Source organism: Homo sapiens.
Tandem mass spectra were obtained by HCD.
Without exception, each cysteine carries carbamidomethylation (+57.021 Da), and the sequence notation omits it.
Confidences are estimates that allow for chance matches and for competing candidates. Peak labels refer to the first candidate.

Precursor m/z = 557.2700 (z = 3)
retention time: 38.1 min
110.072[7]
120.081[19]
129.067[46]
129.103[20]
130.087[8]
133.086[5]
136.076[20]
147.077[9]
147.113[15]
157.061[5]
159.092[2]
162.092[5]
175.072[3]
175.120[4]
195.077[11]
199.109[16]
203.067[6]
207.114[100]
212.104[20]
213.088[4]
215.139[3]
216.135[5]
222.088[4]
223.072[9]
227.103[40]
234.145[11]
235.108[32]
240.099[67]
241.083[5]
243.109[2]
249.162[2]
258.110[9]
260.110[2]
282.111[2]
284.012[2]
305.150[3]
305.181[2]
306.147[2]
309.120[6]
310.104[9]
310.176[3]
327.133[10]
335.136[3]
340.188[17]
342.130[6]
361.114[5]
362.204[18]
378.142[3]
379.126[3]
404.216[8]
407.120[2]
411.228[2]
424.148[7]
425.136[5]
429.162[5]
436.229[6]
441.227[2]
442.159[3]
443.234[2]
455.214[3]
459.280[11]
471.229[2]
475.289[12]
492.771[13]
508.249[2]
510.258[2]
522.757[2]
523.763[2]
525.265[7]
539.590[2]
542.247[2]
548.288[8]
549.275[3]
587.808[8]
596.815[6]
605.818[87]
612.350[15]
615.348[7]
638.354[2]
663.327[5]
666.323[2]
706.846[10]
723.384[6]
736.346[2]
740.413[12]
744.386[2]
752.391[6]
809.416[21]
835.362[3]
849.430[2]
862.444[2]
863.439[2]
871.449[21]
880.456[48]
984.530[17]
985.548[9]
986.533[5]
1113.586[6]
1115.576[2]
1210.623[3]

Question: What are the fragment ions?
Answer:
605.818 y11++
240.099 b2-H2O+
871.449 y8+
129.103 y1-H2O+
362.204 y4+
984.530 y9+
340.188 int. PEL
147.113 y1+
612.350 y6+
492.771 y9++
475.289 y5+
740.413 y7+
234.145 y2+
327.133 b3-H2O+
706.846 y13++
258.110 b2+
130.087 y1-NH3+
548.288 y10-H2O++
110.072 immonium H
596.815 y11-H2O++
723.384 y7-NH3+
436.229 y8++
1113.586 y10+
342.130 int. DPE
216.135 y2-H2O+
663.327 y12++
429.162 int. SDPE
241.083 b2-NH3+
442.159 b4-H2O+
455.214 int. DPEL
1210.623 y11+
736.346 int. PELMQH
471.229 int. PELM
305.181 y3+

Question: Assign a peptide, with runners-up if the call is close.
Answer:
#1 EQSDPELMQHLGASK - 0.99

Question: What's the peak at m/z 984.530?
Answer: You are looking at y9+ at m/z 984.530, which corresponds to the last 9 residues (LMQHLGASK), charge 1+.

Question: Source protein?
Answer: GTP cyclohydrolase 1 feedback regulatory protein (GCHFR, P30047), residues 22 to 36.